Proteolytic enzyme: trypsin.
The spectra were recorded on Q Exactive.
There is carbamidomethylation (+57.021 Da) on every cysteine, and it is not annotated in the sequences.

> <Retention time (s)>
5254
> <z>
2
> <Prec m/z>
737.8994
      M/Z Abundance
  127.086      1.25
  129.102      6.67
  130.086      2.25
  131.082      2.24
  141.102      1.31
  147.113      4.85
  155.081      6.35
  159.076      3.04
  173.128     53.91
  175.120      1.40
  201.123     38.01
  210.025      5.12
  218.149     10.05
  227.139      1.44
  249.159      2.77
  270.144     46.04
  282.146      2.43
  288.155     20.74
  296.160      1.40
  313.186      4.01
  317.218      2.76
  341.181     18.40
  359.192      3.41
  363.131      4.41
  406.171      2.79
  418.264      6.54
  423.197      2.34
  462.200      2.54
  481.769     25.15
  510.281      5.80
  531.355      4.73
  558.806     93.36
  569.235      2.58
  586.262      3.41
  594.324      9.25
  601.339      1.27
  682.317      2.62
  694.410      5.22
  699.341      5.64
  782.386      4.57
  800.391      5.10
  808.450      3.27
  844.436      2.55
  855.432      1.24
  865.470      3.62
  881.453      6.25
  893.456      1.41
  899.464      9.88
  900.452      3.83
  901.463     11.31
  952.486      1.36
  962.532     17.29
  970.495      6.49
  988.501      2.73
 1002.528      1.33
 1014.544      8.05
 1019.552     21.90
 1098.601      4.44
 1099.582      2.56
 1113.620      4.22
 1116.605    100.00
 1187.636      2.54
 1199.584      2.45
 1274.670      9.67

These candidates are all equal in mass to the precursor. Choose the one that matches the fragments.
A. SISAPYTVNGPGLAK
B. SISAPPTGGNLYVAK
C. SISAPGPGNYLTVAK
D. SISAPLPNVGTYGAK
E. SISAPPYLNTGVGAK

Best fit: C

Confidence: 0.99
Ions assigned: 127.09 (int. PG-CO), 129.10 (y1-H2O), 130.09 (y1-NH3), 131.08 (int. SA-CO), 147.11 (y1), 155.08 (int. PG), 159.08 (int. SA), 173.13 (a2), 201.12 (b2), 218.15 (y2), 270.14 (b3-H2O), 288.16 (b3), 317.22 (y3), 341.18 (b4-H2O), 359.19 (b4), 418.26 (y4), 423.20 (int. PGPGN), 481.77 (y9^2), 510.28 (y10^2), 531.36 (y5), 558.81 (y11^2), 586.26 (int. PGPGNY), 594.32 (y12^2), 694.41 (y6), 808.45 (y7), 865.47 (y8), 962.53 (y9), 1002.53 (y10-NH3), 1019.55 (y10), 1098.60 (y11-H2O), 1099.58 (y11-NH3), 1116.61 (y11), 1187.64 (y12), 1274.67 (y13)